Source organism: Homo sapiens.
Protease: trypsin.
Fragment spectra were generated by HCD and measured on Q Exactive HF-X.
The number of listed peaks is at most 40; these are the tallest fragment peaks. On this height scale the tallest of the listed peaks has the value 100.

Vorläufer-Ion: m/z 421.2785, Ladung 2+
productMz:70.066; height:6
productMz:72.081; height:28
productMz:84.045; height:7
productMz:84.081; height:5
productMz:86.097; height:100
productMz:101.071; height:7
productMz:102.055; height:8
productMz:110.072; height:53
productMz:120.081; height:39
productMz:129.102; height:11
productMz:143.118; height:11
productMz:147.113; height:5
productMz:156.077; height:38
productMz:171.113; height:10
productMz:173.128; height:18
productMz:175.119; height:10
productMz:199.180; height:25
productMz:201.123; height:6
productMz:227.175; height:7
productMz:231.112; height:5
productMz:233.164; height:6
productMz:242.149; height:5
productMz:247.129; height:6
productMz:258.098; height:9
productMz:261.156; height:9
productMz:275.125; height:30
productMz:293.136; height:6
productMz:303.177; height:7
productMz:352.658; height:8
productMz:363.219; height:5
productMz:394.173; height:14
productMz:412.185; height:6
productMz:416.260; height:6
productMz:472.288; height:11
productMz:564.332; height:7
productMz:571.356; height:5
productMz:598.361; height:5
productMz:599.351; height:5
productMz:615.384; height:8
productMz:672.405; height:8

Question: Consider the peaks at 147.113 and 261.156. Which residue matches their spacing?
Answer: The peaks are 114.043 apart, matching asparagine (N) with residue mass 114.043.

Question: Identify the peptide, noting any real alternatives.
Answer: IIQIINK (confidence 0.85)

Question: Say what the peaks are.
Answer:
imm Q-NH3	84.045
imm K-NH3	84.081
imm L/I	86.097
imm Q	101.071
y1-H2O	129.102
y1	147.113
a2	199.180
b2	227.175
y2	261.156
y5-NH3	598.361
y5	615.384

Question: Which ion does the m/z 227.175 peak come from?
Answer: m/z 227.175 corresponds to b2, i.e. the first 2 residues (II), charge 1+.